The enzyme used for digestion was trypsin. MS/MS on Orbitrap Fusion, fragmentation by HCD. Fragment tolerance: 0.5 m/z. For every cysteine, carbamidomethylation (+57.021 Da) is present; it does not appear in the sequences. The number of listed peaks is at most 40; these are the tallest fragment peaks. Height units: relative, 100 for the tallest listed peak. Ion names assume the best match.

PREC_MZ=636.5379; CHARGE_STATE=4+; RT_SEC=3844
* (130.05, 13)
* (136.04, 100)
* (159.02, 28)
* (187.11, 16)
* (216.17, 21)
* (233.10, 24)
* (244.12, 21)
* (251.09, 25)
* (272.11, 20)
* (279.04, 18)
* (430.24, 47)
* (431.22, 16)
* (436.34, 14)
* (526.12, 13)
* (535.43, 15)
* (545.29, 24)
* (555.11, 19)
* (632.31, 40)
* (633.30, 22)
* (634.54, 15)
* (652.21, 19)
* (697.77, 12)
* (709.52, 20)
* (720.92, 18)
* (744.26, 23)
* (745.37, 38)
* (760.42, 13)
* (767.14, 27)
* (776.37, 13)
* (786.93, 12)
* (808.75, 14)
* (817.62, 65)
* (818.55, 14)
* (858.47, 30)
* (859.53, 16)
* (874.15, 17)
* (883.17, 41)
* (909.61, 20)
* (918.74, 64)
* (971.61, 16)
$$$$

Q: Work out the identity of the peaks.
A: {"y2 +PR": 272.11, "y3²⁺ +T": 187.11, "y4 +G": 430.24, "y5 +D": 545.29, "y6 +S": 632.31, "y7 +L": 745.37, "y8 +I": 858.47, "y9 +I": 971.61, "y12²⁺ +GHH": 652.21, "y13²⁺ +D": 709.52, "y14²⁺ +D": 767.14, "y15²⁺ +T": 817.62, "y16²⁺ +M": 883.17, "y17²⁺ +A": 918.74, "b2 +YD": 279.04, "b14²⁺": 786.93, "y17-H2O²⁺": 909.61, "a2": 251.09, "Imm-Y": 136.04, "Imm-W": 159.02, "y4 M+1": 431.22, "y6 M+1": 633.30, "y8 M+1": 859.53}

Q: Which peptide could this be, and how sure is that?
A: YDGEGWAMTDDGHHIILSDGTPR
Estimated confidence: almost certain
Also possible: -

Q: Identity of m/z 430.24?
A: The peak at m/z 430.24 comes from y4, that is, the last 4 residues (GTPR), charge 1+.

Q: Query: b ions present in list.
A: b2 and b14.